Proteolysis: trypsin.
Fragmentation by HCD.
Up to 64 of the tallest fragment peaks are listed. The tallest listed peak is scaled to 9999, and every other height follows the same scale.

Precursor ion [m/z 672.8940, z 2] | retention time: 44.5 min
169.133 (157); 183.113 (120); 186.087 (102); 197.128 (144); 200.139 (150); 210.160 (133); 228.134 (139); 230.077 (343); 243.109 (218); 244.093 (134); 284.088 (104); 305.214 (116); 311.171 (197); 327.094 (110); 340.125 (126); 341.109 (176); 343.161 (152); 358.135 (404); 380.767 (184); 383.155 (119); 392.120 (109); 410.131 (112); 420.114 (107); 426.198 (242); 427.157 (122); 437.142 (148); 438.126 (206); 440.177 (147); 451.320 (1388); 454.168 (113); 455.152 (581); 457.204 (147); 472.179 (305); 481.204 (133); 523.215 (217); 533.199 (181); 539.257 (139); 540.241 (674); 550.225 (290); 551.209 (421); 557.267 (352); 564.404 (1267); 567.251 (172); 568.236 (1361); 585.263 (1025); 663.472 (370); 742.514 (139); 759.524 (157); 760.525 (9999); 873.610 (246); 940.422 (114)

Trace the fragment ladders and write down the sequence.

From precursor m/z 672.8940 and charge 2+, the neutral mass comes to 1343.773 Da.

Reading from the C-terminal end, the y series starts at water plus a proton (19.018):
y1 451.320: +432.302 = K(+304.21)
y2 564.404: +113.084 = L/I
y3 663.472: +99.068 = V
y4 760.525: +97.053 = P
y5 873.610: +113.085 = L/I
Step from the last y ion to MH+: 471.17 = a gap of unknown composition

In the b series, reading runs from the N-terminus and begins at a proton (1.007):
b ion 243.109: +242.102 = a mass that would fit N + Q
b ion 358.135: +115.026 = D
b ion 472.179: +114.044 = N
b ion 585.263: +113.084 = L/I

That gives <gap 242.102>DNLPVLK(tmtpro); these steps do not settle the rest. I and L are not distinguished.

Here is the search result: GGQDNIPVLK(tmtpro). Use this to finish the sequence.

Gap 242.102 -> GGQ (242.102)
The peptide's calculated mass is 1343.773 Da.

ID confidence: secure, 99%
Peaks accounted for: 760.525 [y4] | 451.320 [y1] | 568.236 [b6-NH3] | 564.404 [y2] | 585.263 [b6] | 455.152 [b5-NH3] | 358.135 [b4] | 663.472 [y3] | 557.267 [a6] | 230.077 [DN internal] | 472.179 [b5] | 873.610 [y5] | 243.109 [b3] | 341.109 [b4-NH3] | 567.251 [b6-H2O] | 169.133 [PV-CO internal] | 343.161 [DNI internal] | 200.139 [NI-CO internal] | 197.128 [PV internal] | 742.514 [y4-H2O] | 228.134 [NI internal] | 244.093 [QD internal] | 340.125 [b4-H2O] | 305.214 [tag ion] | 454.168 [b5-H2O] | 186.087 [GQ internal]